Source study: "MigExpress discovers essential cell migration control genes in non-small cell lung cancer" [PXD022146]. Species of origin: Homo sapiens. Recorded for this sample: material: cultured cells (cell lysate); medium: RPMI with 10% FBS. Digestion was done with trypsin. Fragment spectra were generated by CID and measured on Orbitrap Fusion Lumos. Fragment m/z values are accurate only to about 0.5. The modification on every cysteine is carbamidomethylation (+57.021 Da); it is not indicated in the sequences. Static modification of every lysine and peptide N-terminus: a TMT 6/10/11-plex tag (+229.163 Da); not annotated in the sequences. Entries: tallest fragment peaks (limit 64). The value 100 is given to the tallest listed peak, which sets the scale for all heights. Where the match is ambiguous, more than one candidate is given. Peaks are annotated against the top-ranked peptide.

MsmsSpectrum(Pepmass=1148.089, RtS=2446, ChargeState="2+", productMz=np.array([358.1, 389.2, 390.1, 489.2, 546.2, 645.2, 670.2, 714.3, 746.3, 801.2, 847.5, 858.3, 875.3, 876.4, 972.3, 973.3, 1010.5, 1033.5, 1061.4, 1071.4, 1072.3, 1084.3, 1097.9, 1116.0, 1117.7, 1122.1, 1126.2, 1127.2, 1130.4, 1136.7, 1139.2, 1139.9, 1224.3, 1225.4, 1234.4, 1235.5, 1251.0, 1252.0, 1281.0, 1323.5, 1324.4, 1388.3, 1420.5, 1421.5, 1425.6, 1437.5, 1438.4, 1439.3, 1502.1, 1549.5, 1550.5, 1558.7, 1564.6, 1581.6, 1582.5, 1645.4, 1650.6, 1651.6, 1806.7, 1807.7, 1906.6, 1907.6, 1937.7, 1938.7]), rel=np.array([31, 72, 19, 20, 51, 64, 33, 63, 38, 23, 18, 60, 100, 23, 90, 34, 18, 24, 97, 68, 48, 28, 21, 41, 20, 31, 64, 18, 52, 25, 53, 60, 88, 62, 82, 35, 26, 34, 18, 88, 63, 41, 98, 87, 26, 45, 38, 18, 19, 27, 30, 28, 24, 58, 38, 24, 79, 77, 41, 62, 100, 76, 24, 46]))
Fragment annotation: y3 at 389.2, y6 at 714.3, y7 at 801.2, y8 at 858.3, y9 at 972.3, y10 at 1071.4, y11 at 1234.4, y12 at 1420.5, y13 at 1549.5, y14 at 1650.6, y16 at 1806.7, y17 at 1937.7, b1 at 358.1, b2 at 489.2, b3 at 546.2, b4 at 645.2, b5 at 746.3, b6 at 875.3, b7 at 1061.4, b8 at 1224.3, b9 at 1323.5, b10 at 1437.5, b12 at 1581.6, b12-NH3 at 1564.6, precursor-H2O²⁺ at 1139.2, precursor-NH3²⁺ at 1139.9, y3 13C at 390.1, b6 13C at 876.4, y9 13C at 973.3, y10 13C at 1072.3, b8 13C at 1225.4, y11 13C at 1235.5, b9 13C at 1324.4, y12 13C at 1421.5, b10 13C at 1438.4, y13 13C at 1550.5, b12 13C at 1582.5, y14 13C at 1651.6
Proposed sequence: QMGVTEWYVNGSPIDTLR
Match confidence: 0.99
Alternatives: none
Elemental formula: C99[13C]4H160N25[15N]O31S; Share of listed intensity explained: 70%; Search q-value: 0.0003; Measured neutral mass: 2294.163 Da